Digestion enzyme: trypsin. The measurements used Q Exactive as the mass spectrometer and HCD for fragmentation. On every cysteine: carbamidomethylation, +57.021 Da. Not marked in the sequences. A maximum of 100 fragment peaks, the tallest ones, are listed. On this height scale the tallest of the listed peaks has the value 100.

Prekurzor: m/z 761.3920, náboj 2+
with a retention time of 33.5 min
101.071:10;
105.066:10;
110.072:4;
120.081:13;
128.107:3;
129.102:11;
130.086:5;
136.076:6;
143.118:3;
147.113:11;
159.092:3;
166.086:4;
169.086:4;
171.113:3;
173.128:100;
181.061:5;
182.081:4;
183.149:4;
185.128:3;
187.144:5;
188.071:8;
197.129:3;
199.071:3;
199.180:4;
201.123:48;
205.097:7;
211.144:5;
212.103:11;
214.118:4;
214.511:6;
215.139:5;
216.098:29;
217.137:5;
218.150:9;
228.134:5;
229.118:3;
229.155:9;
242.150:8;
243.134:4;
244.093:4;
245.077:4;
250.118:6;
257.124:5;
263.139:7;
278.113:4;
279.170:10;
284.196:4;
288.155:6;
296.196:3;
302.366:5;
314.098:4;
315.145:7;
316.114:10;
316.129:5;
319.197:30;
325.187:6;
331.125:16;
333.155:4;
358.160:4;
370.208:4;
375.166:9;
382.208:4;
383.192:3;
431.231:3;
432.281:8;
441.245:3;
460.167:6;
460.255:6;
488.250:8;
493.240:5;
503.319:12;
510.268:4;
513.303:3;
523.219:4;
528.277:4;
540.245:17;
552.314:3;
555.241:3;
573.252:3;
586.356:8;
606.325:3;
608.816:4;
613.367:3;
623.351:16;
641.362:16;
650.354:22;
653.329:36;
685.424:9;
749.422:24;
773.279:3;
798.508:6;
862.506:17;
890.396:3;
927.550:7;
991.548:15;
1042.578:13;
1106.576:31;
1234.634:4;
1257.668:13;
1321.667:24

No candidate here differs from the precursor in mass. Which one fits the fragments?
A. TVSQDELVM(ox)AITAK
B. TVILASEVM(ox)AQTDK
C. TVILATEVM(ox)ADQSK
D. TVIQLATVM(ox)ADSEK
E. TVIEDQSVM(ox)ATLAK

Which one? A, TVSQDELVM(ox)AITAK.

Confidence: highly likely, 90%
Explained peaks:
  101.07 Q immonium
  129.10 y1-H2O
  130.09 y1-NH3
  147.11 y1
  173.13 a2
  185.13 internal AI
  187.14 internal IT-CO
  197.13 internal IT-H2O
  201.12 b2
  215.14 internal IT
  216.10 internal SQ
  218.15 y2
  243.13 internal EL
  244.09 internal QD
  245.08 internal DE
  288.16 b3
  319.20 y3
  331.13 internal SQD
  358.16 internal DEL
  431.23 internal LVM(ox)A
  432.28 y4
  460.17 internal SQDE
  503.32 y5
  586.36 y6-CH4SO
  608.82 y11-H2O++
  650.35 y6
  685.42 y7-CH4SO
  749.42 y7
  798.51 y8-CH4SO
  862.51 y8
  927.55 y9-CH4SO
  991.55 y9
  1042.58 y10-CH4SO
  1106.58 y10
  1234.63 y11
  1257.67 y12-CH4SO
  1321.67 y12